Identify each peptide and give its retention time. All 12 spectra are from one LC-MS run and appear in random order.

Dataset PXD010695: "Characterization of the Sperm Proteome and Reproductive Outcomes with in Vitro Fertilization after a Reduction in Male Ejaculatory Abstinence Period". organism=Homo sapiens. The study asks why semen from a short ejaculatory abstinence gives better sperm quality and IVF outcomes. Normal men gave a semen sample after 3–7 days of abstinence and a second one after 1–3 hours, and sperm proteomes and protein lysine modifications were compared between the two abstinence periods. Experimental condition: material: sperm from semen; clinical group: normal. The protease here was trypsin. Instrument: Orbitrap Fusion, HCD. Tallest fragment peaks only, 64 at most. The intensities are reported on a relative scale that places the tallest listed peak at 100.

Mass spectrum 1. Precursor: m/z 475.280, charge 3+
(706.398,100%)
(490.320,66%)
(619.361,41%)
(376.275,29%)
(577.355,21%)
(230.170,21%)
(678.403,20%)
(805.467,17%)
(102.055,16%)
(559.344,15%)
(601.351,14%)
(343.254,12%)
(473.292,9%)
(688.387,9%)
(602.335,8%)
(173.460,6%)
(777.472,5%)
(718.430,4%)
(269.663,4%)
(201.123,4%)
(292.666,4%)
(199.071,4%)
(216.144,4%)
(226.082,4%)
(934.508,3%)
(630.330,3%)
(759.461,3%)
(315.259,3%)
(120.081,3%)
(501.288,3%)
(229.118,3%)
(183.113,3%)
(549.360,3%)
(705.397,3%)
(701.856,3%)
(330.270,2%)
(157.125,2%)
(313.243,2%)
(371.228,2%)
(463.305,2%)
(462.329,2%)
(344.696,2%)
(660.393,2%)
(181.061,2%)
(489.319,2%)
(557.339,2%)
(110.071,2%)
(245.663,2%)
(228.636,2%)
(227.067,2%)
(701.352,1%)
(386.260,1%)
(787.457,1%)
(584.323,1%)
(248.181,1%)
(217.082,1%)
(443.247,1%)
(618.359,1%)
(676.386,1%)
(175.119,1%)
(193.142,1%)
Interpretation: [TMT6plex]-LFSEVENK[TMT6plex]
Est. probability: 99%
Ions assigned: immonium E 102.055; immonium F 120.081; internal SE-H2O 199.071; internal EV-CO 201.123; internal SE 217.082; internal EV 229.118; tag ion 230.170; y2²⁺ 245.663; a1 315.259; b1 343.254; y1 376.275; a2 462.329; y2-NH3 473.292; b2 490.320; a3 549.360; b3-H2O 559.344; b3 577.355; y3-H2O 601.351; y3-NH3 602.335; y3 619.361; a4 678.403; b4-H2O 688.387; b4 706.398; y4 718.430; a5 777.472; b5-H2O 787.457; b5 805.467; b6 934.508
Eluted at 26.1 min

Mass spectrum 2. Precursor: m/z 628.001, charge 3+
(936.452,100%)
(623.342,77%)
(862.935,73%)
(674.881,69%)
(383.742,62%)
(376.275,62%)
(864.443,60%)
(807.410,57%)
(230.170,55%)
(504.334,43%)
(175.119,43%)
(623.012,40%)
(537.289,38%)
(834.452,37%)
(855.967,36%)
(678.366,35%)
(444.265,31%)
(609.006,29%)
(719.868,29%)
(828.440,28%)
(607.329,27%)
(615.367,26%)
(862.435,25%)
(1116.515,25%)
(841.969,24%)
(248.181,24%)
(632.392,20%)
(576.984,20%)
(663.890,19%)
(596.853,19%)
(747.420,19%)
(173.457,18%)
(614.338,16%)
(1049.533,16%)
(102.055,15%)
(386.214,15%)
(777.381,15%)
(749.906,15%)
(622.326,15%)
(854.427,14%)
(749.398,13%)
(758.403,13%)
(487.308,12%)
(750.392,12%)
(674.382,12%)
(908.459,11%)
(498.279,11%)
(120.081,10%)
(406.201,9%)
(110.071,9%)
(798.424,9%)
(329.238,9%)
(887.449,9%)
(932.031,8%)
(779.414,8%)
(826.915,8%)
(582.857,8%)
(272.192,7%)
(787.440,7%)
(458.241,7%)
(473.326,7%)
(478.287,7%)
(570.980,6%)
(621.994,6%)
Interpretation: [TMT6plex]-VDWQENDFSK[TMT6plex]R
Est. probability: 99%
Ions assigned: immonium E 102.055; immonium F 120.081; y1 175.119; tag ion 230.170; b1 329.238; y4²⁺ 383.742; b2 444.265; y6²⁺ 498.279; precursor-H2O³⁺ 621.994; precursor-NH3³⁺ 622.326; y9²⁺ 719.868; b4 758.403; y10²⁺ 777.381; b5 887.449; b7 1116.515
Eluted at 22.4 min

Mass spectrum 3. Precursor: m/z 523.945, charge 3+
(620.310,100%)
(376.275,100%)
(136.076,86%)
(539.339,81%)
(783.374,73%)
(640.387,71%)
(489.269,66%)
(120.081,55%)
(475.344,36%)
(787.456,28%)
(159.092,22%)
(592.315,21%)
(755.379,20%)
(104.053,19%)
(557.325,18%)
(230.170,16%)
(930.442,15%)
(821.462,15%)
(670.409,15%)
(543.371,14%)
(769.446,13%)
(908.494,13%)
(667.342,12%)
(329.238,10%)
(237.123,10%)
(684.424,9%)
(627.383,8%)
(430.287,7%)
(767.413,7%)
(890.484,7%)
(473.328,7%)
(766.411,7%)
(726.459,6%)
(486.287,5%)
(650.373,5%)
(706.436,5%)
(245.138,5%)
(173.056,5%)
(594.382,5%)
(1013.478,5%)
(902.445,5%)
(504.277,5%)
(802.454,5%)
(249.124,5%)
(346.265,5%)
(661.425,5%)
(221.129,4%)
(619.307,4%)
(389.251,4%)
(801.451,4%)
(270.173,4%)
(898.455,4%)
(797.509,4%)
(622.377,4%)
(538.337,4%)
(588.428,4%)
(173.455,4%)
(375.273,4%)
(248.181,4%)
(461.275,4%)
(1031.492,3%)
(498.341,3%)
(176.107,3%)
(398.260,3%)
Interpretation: [TMT6plex]-VC[Carbamidomethyl]MYFTYK[TMT6plex]
Est. probability: 99%
Ions assigned: immonium M 104.053; immonium F 120.081; immonium Y 136.076; internal FT-CO 221.129; tag ion 230.170; internal FT 249.124; y2²⁺ 270.173; b1 329.238; y1 376.275; a2 461.275; b2 489.269; y2 539.339; a3 592.315; b3 620.310; y3-H2O 622.377; y3 640.387; a4 755.379; y4-H2O 769.446; b4 783.374; y4 787.456; a5 902.445; b5 930.442; b6-H2O 1013.478; b6 1031.492
Probable second peptide in the scan: [TMT6plex]-GAAGALMVYDITR, 3+, precursor 522.96. Ions: y3 389.251; b4 486.287; y4 504.277; b5 557.325; y5 667.342; b6 670.409; y6 766.411; b7 801.451
Eluted at 29.3 min

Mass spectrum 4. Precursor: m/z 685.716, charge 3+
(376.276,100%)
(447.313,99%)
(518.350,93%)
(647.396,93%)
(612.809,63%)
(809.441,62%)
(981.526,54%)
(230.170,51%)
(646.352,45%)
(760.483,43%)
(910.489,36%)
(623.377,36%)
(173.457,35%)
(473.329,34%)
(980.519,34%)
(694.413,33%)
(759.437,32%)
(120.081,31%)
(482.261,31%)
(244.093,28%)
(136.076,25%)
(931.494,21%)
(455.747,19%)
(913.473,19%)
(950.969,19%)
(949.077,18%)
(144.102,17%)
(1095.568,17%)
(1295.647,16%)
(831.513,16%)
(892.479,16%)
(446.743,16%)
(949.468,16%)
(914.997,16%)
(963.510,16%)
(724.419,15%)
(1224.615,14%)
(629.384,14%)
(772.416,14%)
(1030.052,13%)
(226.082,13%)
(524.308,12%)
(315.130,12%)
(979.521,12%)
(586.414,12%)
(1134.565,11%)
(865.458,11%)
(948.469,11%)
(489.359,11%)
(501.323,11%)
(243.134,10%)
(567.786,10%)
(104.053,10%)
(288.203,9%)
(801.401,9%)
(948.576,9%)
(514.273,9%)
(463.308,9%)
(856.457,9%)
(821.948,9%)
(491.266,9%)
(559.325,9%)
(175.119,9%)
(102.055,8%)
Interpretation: [TMT6plex]-FFVADTANEALEAAK[TMT6plex]
Est. probability: 90%
Ions assigned: immonium E 102.055; immonium F 120.081; internal NE-H2O 226.082; tag ion 230.170; internal LE 243.134; internal NE 244.093; internal ANE 315.130; y1 376.276; y2 447.313; y3-NH3 501.323; y3 518.350; b2 524.308; b3 623.377; y4-H2O 629.384; y4 647.396; b4 694.413; y5 760.483; b5 809.441; y6 831.513; b6-H2O 892.479; b6 910.489; b7-H2O 963.510; b7 981.526; b8 1095.568; b9 1224.615; b10 1295.647
Eluted at 32.1 min

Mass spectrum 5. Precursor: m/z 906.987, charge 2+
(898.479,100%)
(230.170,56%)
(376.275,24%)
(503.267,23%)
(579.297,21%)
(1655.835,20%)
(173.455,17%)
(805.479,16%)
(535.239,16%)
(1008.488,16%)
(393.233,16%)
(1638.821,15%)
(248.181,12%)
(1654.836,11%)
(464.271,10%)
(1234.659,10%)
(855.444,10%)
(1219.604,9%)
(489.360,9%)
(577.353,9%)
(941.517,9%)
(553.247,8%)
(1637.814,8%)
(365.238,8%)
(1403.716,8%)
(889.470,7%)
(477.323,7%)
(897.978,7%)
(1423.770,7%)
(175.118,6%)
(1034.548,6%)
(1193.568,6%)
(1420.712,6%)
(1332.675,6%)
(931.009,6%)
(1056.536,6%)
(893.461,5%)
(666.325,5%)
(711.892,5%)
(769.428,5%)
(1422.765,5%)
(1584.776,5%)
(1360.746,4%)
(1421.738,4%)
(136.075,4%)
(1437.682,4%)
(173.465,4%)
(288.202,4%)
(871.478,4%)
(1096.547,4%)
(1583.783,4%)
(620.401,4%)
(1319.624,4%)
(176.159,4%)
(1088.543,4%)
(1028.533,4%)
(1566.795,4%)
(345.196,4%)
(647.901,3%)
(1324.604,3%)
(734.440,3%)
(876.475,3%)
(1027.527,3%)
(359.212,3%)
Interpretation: [TMT6plex]-YADSLNDANMLK[TMT6plex]
Est. probability: 99%
Ions assigned: immonium Y 136.075; tag ion 230.170; a1 365.238; y1 376.275; b1 393.233; b2 464.271; y2 489.360; b3 579.297; y3 620.401; b4 666.325; y4 734.440; y5 805.479; b6 893.461; precursor-H2O²⁺ 897.978; precursor-NH3²⁺ 898.479; b7 1008.488; y7 1034.548; b9 1193.568; y9 1234.659; b10 1324.604; y10-NH3 1332.675; y11-NH3 1403.716; y11 1420.712; b11 1437.682
Eluted at 25.5 min

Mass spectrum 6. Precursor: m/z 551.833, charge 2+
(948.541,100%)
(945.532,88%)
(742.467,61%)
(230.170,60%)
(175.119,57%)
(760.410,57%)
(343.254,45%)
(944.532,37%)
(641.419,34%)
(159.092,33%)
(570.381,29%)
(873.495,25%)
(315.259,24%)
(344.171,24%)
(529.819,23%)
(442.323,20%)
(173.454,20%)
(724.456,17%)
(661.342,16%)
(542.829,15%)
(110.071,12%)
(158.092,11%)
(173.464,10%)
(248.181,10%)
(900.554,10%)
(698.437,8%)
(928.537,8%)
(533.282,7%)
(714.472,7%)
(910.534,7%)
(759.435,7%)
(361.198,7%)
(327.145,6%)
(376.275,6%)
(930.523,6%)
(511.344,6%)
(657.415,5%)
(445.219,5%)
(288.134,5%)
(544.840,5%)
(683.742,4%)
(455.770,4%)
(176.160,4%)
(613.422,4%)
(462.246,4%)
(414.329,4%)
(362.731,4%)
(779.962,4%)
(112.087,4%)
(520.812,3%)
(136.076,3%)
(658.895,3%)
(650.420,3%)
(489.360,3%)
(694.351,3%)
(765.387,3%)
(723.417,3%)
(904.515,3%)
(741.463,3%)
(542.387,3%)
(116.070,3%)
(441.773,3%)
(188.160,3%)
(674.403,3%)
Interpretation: [TMT6plex]-IVQATWR
Est. probability: 99%
Ions assigned: immonium R-NH3 112.087; y1-NH3 158.092; immonium W 159.092; y1 175.119; tag ion 230.170; internal TW 288.134; a1 315.259; b1 343.254; y2-NH3 344.171; y2 361.198; a2 414.329; b2 442.323; y3-NH3 445.219; y3 462.246; y4 533.282; a3 542.387; precursor-H2O²⁺ 542.829; b3 570.381; a4 613.422; b4 641.419; y5 661.342; a5 714.472; b5-H2O 724.456; b5 742.467; y6 760.410; a6 900.554; b6-H2O 910.534; b6 928.537
Eluted at 22.2 min

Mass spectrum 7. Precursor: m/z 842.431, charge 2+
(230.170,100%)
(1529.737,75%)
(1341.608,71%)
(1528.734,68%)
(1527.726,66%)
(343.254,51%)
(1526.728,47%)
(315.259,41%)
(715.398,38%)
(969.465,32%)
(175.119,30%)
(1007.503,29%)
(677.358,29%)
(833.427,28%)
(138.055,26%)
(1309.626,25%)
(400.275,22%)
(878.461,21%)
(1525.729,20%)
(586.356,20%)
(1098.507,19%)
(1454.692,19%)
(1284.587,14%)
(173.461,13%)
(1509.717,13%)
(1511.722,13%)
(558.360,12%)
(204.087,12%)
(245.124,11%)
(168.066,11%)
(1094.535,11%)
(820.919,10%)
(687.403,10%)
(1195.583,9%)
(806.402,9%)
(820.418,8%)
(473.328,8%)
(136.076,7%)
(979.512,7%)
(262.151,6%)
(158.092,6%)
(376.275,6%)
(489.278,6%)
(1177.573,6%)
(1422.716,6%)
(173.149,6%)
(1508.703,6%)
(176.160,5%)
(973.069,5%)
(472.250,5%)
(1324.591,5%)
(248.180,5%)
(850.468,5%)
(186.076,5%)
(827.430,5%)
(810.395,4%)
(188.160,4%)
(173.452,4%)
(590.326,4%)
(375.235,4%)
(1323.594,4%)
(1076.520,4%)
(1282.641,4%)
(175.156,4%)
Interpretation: [TMT6plex]-IGWEYESTNISR
Est. probability: 99%
Ions assigned: immonium Y 136.076; y1-NH3 158.092; y1 175.119; tag ion 230.170; y2-NH3 245.124; y2 262.151; a1 315.259; b1 343.254; y3 375.235; b2 400.275; y4-NH3 472.250; y4 489.278; a3 558.360; b3 586.356; y5 590.326; y6 677.358; a4 687.403; b4 715.398; y7 806.402; precursor-H2O²⁺ 833.427; a5 850.468; b5 878.461; y8 969.465; a6 979.512; b6 1007.503; b7-H2O 1076.520; b7 1094.535; y9 1098.507; b8-H2O 1177.573; b8 1195.583; y10 1284.587; b9 1309.626; y11-H2O 1323.594; y11-NH3 1324.591; y11 1341.608; b10 1422.716
Eluted at 25.2 min

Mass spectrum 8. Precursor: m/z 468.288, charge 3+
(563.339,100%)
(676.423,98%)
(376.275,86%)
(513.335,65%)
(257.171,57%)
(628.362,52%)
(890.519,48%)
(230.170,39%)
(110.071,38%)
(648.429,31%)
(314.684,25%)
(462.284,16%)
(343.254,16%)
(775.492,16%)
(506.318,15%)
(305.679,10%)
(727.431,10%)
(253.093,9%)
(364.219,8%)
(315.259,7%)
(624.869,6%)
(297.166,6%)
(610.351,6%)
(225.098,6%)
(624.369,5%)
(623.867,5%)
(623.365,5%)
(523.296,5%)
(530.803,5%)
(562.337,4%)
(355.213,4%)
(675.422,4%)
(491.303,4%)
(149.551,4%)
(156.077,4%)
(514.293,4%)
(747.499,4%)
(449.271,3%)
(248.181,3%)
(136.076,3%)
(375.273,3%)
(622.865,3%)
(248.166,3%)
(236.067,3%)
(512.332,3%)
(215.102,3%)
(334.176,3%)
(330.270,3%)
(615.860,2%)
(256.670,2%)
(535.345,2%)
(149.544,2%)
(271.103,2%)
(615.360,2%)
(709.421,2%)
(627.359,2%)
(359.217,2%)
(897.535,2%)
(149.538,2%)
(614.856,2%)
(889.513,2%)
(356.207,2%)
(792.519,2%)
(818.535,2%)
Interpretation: [TMT6plex]-LYGLVDHK[TMT6plex]
Est. probability: 99%
Ions assigned: immonium H 110.071; immonium Y 136.076; internal VD 215.102; internal DH-CO 225.098; tag ion 230.170; internal DH 253.093; y2²⁺ 257.171; y3-H2O²⁺ 305.679; y3²⁺ 314.684; a1 315.259; internal YGL 334.176; b1 343.254; y4-H2O²⁺ 355.213; y4²⁺ 364.219; y1 376.275; y6²⁺ 449.271; precursor-H2O³⁺ 462.284; b2 506.318; y2 513.335; b7²⁺ 514.293; y7²⁺ 530.803; a3 535.345; b3 563.339; y3-H2O 610.351; y3 628.362; a4 648.429; b4 676.423; y4-H2O 709.421; y4 727.431; a5 747.499; b5 775.492; b6 890.519; y6 897.535
Eluted at 23.2 min

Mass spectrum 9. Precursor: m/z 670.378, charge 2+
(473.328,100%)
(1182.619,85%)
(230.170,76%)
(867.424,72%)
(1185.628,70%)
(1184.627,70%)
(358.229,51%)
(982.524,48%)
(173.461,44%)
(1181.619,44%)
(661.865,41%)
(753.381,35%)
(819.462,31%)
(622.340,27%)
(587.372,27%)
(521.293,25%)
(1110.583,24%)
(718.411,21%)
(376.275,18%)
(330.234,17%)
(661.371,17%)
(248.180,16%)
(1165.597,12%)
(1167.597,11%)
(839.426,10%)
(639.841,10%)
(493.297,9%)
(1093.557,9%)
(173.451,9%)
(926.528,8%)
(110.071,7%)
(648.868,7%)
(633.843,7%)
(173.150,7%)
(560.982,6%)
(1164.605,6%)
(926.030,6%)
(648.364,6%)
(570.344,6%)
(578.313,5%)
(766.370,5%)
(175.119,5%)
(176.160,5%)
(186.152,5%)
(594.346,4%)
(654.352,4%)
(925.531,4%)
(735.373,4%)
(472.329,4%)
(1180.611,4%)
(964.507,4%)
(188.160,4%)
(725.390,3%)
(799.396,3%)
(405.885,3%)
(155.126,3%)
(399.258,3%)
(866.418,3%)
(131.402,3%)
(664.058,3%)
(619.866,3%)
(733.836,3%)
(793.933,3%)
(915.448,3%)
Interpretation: [TMT6plex]-QYTMNPK[TMT6plex]
Est. probability: 99%
Ions assigned: tag ion 230.170; a1 330.234; b1 358.229; y1 376.275; y2 473.328; a2 493.297; b2 521.293; y3-NH3 570.344; y3 587.372; a3 594.346; b3 622.340; precursor-H2O²⁺ 661.371; precursor-NH3²⁺ 661.865; y4 718.411; a4 725.390; b4-H2O 735.373; b4 753.381; y5 819.462; a5 839.426; b5 867.424; y6-H2O 964.507; y6 982.524
Eluted at 17.6 min

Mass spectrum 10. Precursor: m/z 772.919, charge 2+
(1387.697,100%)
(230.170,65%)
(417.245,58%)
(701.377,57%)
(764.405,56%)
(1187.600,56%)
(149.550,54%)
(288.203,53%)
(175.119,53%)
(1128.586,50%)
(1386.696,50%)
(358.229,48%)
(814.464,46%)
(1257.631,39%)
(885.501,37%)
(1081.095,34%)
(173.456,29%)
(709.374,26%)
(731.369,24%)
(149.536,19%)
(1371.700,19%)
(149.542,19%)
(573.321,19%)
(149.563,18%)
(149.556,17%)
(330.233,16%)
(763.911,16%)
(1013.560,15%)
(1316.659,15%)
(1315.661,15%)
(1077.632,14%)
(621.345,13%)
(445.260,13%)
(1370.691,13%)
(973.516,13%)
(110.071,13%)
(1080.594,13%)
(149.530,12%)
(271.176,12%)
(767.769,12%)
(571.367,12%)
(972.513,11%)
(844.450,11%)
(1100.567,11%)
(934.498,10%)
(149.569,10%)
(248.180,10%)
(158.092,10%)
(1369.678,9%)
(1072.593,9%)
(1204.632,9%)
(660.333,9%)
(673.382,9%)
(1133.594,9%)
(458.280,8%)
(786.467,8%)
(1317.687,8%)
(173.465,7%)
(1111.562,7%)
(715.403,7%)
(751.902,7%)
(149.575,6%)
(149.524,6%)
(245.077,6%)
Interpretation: [TMT6plex]-QSQQIAQDELR
Est. probability: 99%
Ions assigned: y1-NH3 158.092; y1 175.119; tag ion 230.170; internal DE 245.077; y2-NH3 271.176; y2 288.203; a1 330.233; b1 358.229; y3 417.245; b2 445.260; b3 573.321; y5 660.333; a4 673.382; b4 701.377; y6 731.369; precursor-H2O²⁺ 763.911; precursor-NH3²⁺ 764.405; a5 786.467; b5 814.464; y7 844.450; b6 885.501; y8 972.513; y8 13C 973.516; b7 1013.560; y9 1100.567; b8-NH3 1111.562; b8 1128.586; y10 1187.600; b9 1257.631
Eluted at 16.4 min

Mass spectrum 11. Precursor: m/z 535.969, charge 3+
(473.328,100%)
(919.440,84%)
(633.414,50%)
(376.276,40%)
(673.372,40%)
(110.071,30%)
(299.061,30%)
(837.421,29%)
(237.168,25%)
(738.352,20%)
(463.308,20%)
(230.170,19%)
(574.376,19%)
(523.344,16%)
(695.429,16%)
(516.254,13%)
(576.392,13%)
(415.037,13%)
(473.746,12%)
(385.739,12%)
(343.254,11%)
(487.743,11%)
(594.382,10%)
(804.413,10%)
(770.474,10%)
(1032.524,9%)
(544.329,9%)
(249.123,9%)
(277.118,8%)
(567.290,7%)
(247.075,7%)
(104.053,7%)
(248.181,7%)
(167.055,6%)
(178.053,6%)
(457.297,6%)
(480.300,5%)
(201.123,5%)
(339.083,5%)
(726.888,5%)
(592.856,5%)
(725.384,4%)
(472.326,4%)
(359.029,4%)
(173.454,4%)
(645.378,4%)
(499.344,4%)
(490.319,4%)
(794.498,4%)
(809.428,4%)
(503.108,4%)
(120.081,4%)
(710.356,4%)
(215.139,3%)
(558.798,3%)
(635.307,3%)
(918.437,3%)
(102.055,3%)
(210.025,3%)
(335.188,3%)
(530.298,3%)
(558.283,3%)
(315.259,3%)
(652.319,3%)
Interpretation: [TMT6plex]-LNSEMDITPK[TMT6plex]
Est. probability: 99%
Ions assigned: immonium E 102.055; immonium M 104.053; internal IT 215.139; tag ion 230.170; y2²⁺ 237.168; internal MD 247.075; a1 315.259; b1 343.254; y1 376.276; b2 457.297; y2 473.328; precursor-NH3³⁺ 530.298; b3 544.329; y3 574.376; a4 645.378; b4 673.372; b5 804.413; b6 919.440; b7 1032.524
Eluted at 23.6 min

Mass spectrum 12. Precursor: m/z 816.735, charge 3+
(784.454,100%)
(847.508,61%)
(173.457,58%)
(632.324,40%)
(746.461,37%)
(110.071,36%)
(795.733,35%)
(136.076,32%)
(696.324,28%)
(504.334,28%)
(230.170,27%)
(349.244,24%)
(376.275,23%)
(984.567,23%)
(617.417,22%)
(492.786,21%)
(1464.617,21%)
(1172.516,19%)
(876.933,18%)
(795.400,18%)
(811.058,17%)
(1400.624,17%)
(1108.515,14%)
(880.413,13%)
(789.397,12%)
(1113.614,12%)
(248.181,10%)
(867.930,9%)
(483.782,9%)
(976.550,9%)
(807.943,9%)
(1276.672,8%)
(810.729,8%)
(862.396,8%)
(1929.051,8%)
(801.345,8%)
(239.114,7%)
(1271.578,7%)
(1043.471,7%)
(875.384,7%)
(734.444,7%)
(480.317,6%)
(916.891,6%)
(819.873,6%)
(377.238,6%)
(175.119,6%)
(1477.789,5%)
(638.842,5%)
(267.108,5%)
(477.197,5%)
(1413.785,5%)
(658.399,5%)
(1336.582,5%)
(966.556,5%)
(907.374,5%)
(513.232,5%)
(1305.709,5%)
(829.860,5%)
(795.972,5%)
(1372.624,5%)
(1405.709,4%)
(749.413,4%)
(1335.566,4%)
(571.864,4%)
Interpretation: [TMT6plex]-FM[Oxidation]GDPSYEYEHTELQK[TMT6plex]
Est. probability: 99%
Ions assigned: immonium H 110.071; immonium Y 136.076; tag ion 230.170; internal HT 239.114; internal EH 267.108; a1 349.244; y1 376.275; b1 377.238; internal PSYE 477.197; y6-H2O²⁺ 483.782; y6²⁺ 492.786; y2 504.334; y3 617.417; b4-CH4SO 632.324; y8²⁺ 638.842; b4 696.324; y4 746.461; precursor-CH4SO³⁺ 795.400; precursor-CH4SO³⁺ 13C 795.733; b11²⁺ 801.345; precursor-H2O³⁺ 810.729; precursor-NH3³⁺ 811.058; y5 847.508; b6-H2O 862.396; y12-H2O²⁺ 867.930; y12²⁺ 876.933; b6 880.413; b13-H2O²⁺ 907.374; y6-H2O 966.556; y6 984.567; b7 1043.471; b8-CH4SO 1108.515; y7 1113.614; b8 1172.516; b9-CH4SO 1271.578; y8 1276.672; b9 1335.566; b10-CH4SO 1400.624; y9 1405.709; b10 1464.617
Eluted at 22.5 min